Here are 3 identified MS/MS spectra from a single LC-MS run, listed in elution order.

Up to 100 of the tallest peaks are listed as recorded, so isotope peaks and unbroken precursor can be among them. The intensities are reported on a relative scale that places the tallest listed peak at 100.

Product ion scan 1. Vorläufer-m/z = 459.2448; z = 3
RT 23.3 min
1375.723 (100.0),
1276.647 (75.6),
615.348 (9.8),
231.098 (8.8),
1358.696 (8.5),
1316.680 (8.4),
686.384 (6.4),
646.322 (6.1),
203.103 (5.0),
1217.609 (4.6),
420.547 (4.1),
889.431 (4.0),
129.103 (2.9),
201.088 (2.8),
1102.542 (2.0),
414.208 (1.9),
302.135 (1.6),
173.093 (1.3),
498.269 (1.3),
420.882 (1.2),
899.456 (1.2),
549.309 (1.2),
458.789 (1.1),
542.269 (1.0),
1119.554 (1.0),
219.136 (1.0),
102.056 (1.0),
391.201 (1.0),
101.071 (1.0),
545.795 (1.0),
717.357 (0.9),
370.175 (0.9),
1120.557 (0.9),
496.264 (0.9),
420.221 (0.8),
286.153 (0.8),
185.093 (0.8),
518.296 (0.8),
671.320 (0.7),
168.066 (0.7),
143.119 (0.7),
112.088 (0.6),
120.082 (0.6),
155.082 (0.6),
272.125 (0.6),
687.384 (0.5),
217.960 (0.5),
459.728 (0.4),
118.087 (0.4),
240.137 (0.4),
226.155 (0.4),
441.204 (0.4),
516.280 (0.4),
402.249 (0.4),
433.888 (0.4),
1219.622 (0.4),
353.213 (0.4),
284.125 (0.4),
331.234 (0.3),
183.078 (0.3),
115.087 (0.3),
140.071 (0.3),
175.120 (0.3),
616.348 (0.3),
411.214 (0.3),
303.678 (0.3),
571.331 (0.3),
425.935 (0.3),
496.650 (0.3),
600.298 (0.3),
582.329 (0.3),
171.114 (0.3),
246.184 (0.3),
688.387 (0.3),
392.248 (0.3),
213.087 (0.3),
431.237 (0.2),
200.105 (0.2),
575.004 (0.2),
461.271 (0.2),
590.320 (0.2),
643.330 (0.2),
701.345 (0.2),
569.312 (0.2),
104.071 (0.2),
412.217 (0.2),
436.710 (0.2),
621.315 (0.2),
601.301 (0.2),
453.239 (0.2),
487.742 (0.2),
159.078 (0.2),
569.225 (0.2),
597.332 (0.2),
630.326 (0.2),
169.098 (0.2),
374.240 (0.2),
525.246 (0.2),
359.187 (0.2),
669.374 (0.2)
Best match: REQQERFQRV
Reliability: very likely, 90%
Next best: none found
Fragment ions: Imm-Q (101.071), Imm-E (102.056), Imm-R-NH3 (112.088), y1 (118.087), Imm-F (120.082), b2 (286.153), y5 2+ (353.213), y3 (402.249), b3 (414.208), parent-H2O 3+ (453.239), b7 2+ (487.742), b4-NH3 (525.246), b4 (542.269), y8 2+ (545.795), y4 (549.309), b9-NH3 2+ (621.315), b5 (671.320), b8 (1102.542), y9 (1219.622), parent (1375.723)

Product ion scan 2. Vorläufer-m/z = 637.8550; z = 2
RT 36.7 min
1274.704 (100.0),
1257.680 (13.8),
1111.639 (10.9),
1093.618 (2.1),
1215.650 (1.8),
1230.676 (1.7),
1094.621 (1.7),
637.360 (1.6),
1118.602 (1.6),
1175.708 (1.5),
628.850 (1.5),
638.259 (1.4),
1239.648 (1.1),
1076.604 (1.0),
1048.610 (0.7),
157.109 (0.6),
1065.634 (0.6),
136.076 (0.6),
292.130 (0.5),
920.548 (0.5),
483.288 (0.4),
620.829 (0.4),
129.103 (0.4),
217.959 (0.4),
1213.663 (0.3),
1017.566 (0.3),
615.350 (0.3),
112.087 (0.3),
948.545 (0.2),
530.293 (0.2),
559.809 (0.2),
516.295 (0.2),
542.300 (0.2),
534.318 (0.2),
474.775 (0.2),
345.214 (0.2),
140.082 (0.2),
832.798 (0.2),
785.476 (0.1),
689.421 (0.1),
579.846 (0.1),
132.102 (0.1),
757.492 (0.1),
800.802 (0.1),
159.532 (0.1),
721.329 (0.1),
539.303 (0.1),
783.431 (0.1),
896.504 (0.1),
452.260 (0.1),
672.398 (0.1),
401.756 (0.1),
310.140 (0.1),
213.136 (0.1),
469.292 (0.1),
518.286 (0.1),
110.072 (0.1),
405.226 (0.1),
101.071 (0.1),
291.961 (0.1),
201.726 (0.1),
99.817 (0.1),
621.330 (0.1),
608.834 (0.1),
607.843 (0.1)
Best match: RTFKRLYQY
Reliability: very likely, 90%
Next best: none found
Fragment ions: Imm-Q (101.071), Imm-R-NH3 (112.087), Imm-Y (136.076), y2-H2O (292.130), y2 (310.140), b5 2+ (345.214), b6 2+ (401.756), b3 (405.226), b7-NH3 2+ (474.775), b7 2+ (483.288), b4-NH3 (516.295), y8 2+ (559.809), parent-H2O 2+ (628.850), b5-NH3 (672.398), b5 (689.421), b6-NH3 (785.476), b7-NH3 (948.545), y7 (1017.566), a8 (1065.634), b8-NH3 (1076.604), b8 (1093.618), b8 isotope (1094.621), y8 (1118.602), parent (1274.704)

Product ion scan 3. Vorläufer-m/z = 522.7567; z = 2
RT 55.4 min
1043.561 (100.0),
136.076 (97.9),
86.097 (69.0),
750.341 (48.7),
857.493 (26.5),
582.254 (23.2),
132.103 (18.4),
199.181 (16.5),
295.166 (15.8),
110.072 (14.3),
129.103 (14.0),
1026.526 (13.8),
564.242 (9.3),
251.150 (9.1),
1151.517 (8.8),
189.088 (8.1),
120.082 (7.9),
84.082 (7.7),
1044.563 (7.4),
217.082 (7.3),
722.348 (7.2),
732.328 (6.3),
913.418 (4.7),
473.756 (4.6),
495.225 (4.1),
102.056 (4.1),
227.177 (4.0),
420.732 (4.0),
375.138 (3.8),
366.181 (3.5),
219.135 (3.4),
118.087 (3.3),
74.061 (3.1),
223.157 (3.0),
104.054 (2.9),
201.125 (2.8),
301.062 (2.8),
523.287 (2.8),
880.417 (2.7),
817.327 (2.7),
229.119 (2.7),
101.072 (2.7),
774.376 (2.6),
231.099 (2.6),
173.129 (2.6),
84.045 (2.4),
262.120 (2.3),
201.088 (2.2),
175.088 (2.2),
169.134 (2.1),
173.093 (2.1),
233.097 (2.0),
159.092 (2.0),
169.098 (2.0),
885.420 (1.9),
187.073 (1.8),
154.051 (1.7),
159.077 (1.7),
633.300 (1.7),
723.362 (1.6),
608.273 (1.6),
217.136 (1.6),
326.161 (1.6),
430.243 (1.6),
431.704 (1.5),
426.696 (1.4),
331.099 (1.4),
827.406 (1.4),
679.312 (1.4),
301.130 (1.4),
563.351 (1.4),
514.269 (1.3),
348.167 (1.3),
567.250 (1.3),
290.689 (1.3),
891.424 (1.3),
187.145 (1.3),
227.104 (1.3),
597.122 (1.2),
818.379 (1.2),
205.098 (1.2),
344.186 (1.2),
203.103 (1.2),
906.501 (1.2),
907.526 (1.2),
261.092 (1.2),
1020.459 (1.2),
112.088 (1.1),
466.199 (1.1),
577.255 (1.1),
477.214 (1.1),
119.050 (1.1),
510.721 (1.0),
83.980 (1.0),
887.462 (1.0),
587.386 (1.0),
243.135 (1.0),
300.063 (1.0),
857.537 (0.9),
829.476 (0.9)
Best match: HLDESPAYL
Reliability: near certain, 99%
Next best: none found
Fragment ions: Imm-E-H2O (84.045), Imm-L/I (86.097), Imm-E (102.056), Imm-H (110.072), y1 (132.103), Imm-Y (136.076), PA internal (169.098), ES-CO internal (189.088), LD-CO internal (201.125), ES internal (217.082), a2 (223.157), LD internal (229.119), b2 (251.150), y2 (295.166), b3-H2O (348.167), b3 (366.181), b4-H2O (477.214), b4 (495.225), b5-H2O (564.242), b5 (582.254), b6 (679.312), a7 (722.348), b7-H2O (732.328), b7 (750.341), a8 (885.420), b8 (913.418)

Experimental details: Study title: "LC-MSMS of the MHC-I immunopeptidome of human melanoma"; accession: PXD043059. The origin of the sample is Homo sapiens. Sample details: extract: MHC class I immunoprecipitated peptides. No enzymatic digestion preceded the measurement of these peptides. The instrument in this experiment was orbitrap.